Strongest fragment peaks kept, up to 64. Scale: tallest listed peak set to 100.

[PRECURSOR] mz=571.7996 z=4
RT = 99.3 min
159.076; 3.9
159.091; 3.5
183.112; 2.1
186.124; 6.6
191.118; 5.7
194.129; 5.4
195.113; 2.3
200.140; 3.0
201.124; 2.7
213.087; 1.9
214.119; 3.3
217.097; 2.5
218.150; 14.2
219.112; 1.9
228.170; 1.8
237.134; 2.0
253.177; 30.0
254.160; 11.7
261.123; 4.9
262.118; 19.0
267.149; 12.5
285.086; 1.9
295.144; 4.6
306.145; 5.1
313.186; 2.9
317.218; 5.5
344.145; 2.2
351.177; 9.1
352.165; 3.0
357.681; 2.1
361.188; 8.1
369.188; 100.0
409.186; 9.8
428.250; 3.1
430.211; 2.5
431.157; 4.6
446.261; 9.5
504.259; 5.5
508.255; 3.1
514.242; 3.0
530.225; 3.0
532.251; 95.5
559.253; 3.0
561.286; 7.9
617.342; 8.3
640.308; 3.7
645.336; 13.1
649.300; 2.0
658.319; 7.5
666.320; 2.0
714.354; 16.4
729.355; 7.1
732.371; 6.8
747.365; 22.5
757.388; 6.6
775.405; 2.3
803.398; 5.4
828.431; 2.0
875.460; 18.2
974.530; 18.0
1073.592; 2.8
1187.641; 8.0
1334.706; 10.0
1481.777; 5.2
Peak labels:
* 218.15 = y2
* 317.22 = y3
* 446.26 = y4
* 561.29 = y5
* 747.37 = y6
* 875.46 = y7
* 974.53 = y8
* 1073.59 = y9
* 1187.64 = y10
* 1334.71 = y11
* 1481.78 = y12
* 254.16 = b2
* 369.19 = b3
* 532.25 = b4
* 645.34 = b5
* 732.37 = b6
* 803.40 = b7
* 200.14 = y2-H2O
* 201.12 = y2-NH3
* 428.25 = y4-H2O
* 729.36 = y6-H2O
* 237.13 = b2-NH3
* 351.18 = b3-H2O
* 352.17 = b3-NH3
* 514.24 = b4-H2O
* 714.35 = b6-H2O
* 357.68 = b6-H2O^2+
* 504.26 = a4
* 617.34 = a5
* 775.41 = a7
* 159.08 = int(SA)
* 186.12 = int(NV-CO)
* 191.12 = int(AF-CO)
* 213.09 = int(PD)
* 214.12 = int(NV)
* 219.11 = int(AF)
* 228.17 = int(VK)
* 262.12 = int(FN)
* 267.15 = int(FF-CO)
* 295.14 = int(FF)
* 306.15 = int(SAF)
* 313.19 = int(NVV)
* 344.15 = int(DEV)
* 361.19 = int(FNV)
* 409.19 = int(FFN)
* 430.21 = int(KWD)
* 431.16 = int(WDE)
* 508.26 = int(FFNV)
* 530.23 = int(WDEV)
* 559.25 = int(KWDE)
* 159.09 = immonium W
Call: RPDYISAFFNVVKWDEVAK (0.99)
Modifications: none | Theoretical neutral mass: 2283.1688 Da | Error: +0.2 ppm | Cleavages seen: 16 of 18

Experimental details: Source species: Priestia megaterium NBRC 15308 = ATCC 14581. Experimental condition: strain: NBRC 15308 (ATCC 14581). Proteins were digested with trypsin. MS/MS acquired on Q Exactive.